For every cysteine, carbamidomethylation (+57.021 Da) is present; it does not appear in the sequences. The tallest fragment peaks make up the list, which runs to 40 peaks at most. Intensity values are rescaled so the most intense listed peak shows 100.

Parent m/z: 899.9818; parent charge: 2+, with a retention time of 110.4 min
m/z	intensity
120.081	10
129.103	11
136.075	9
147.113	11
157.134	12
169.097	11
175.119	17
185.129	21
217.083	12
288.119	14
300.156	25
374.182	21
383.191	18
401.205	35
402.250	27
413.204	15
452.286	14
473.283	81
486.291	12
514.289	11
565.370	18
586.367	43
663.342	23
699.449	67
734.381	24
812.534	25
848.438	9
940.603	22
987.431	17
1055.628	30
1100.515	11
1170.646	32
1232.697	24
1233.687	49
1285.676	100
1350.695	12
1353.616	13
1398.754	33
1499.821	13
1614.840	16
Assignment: IADTLDDDQILIAGAVR
Chance of being right: 99%
Mods: none | Elemental formula: C77H131N21O28 | Matched intensity: 72% | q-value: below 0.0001 | Measured neutral mass: 1797.949 Da | Stretches of unproven order: I1-A2, G14-V16
Assignments: 157.134 = a_2 | 175.119 = y_1 | 185.129 = b_2 | 217.083 = internal-DT | 288.119 = internal-ADT | 300.156 = b_3 | 383.191 = b_4-H2O | 401.205 = b_4 | 402.250 = y_4 | 473.283 = y_5 | 486.291 = a_5 | 514.289 = b_5 | 586.367 = y_6 | 699.449 = y_7 | 812.534 = y_8 | 940.603 = y_9 | 987.431 = b_9 | 1055.628 = y_10 | 1100.515 = b_10 | 1170.646 = y_11 | 1285.676 = y_12 | 1398.754 = y_13 | 1499.821 = y_14 | 1614.840 = y_15

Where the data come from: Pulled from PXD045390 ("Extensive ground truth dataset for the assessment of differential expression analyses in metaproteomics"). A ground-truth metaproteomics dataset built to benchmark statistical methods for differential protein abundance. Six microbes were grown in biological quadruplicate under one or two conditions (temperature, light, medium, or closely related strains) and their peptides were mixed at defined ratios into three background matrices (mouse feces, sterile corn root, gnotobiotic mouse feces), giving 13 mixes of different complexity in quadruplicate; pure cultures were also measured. Enzyme used for proteolysis: trypsin. Recorded with HCD fragmentation (instrument: Orbitrap Exploris 480).